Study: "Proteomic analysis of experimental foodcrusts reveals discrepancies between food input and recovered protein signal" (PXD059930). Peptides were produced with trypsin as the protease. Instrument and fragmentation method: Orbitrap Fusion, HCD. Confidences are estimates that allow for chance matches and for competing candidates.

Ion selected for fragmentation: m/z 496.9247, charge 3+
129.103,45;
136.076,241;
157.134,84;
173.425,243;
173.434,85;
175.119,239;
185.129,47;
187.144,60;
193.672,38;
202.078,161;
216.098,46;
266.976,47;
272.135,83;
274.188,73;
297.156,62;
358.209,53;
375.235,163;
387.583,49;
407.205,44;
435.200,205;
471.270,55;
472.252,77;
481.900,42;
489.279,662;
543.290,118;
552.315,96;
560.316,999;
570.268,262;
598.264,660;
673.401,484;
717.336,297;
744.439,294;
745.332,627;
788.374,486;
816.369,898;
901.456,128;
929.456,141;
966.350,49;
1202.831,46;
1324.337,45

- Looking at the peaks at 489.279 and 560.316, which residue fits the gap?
  gap=71.037; residue=alanine (A); residue mass=71.037

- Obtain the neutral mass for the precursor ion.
  Taking the proton mass 1.00728 off the m/z and then multiplying by 3 gives 1487.752 Da.

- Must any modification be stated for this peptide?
  No, nothing to report.

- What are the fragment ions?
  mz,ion
175.119,y1
274.188,y2
375.235,y3
489.279,y4
560.316,y5
673.401,y6
744.439,y7
272.135,b2
435.200,b3
598.264,b4
745.332,b5
816.369,b6
929.456,b7
358.209,y3-NH3
471.270,y4-H2O
472.252,y4-NH3
543.290,y5-NH3
407.205,a3
570.268,a4
717.336,a5
788.374,a6
901.456,a7
157.134,AL-CO internal
185.129,AL internal
216.098,NT internal
136.076,imm. Y

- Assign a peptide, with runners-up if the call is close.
  1) RDYYFALANTVR: 0.99

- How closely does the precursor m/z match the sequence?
  Computed m/z 496.9246, giving +0.1 ppm error.

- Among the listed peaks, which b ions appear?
  b2, b3, b4, b5, b6 and b7.

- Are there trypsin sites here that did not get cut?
  Cleavage did not occur after R1; the total is 1.